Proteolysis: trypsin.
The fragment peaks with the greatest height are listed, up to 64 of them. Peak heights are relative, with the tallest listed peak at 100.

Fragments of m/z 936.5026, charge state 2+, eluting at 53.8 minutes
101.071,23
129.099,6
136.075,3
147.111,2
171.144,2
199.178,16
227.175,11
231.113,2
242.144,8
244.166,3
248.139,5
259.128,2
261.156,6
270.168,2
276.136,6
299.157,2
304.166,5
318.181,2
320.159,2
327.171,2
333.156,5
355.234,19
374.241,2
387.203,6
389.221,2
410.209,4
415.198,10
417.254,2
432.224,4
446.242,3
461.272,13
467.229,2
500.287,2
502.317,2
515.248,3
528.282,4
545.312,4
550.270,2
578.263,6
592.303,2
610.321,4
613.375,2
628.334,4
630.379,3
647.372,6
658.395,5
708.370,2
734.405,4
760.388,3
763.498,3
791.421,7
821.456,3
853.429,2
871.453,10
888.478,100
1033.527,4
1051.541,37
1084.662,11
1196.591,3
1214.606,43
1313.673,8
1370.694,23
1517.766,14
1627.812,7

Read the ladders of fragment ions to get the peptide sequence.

Given a precursor m/z of 936.5026 and a charge of 2+, the neutral mass equals 1870.991 Da.

With water plus a proton (19.018) as the starting point, the y ladder from the C-terminus reads:
y1 147.111: +128.093 = K
y2 261.156: +114.045 = N
y3 374.241: +113.085 = L/I
y4 461.272: +87.031 = S
y6 647.372: +186.100 = perhaps S + V (order unknown)
y7 734.405: +87.033 = S
y8 791.421: +57.016 = G
y9 888.478: +97.057 = P
y10 1051.541: +163.063 = Y
y11 1214.606: +163.065 = Y
y12 1313.673: +99.067 = V
y13 1370.694: +57.021 = G
y14 1517.766: +147.072 = F
End of the y ladder to MH+: 354.23 = unidentified residues

b ladder, read from the N-terminal end, beginning with a proton (1.007):
b2 227.175: +226.168 = a mass that would fit L/I + L/I
b3 355.234: +128.059 = Q
b ion 658.395: +303.161 = perhaps F + R (order unknown)
b ion 821.456: +163.061 = Y

Putting the steps together: <gap 226.168>QFGVYYPGS<gap 186.100>SLNK. This is not a full sequence. L stands for leucine or isoleucine, which have the same mass.

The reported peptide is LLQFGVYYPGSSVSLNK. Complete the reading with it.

LL weighs 226.168, for the gap of 226.168.
SV weighs 186.100, for the gap of 186.100.
The whole peptide comes to 1870.983 Da, against 1870.991 measured.

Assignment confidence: 0.99
Annotation:
immonium Q	101.07
immonium Y	136.08
y1	147.11
a2	199.18
b2	227.18
internal-QF-CO	248.14
y2	261.16
internal-QF	276.14
internal-FGV	304.17
internal-GVY	320.16
internal-QFG	333.16
b3	355.23
y3	374.24
internal-LQF	389.22
internal-QFGV	432.22
internal-LQFG	446.24
y4	461.27
internal-FGVY	467.23
internal-PGSSVS	515.25
y6	647.37
b6	658.40
y7	734.41
y8	791.42
b7	821.46
y9-NH3	871.45
y9	888.48
y10-H2O	1033.53
y10	1051.54
y11-H2O	1196.59
y11	1214.61
y12	1313.67
y13	1370.69
y14	1517.77
y15-H2O	1627.81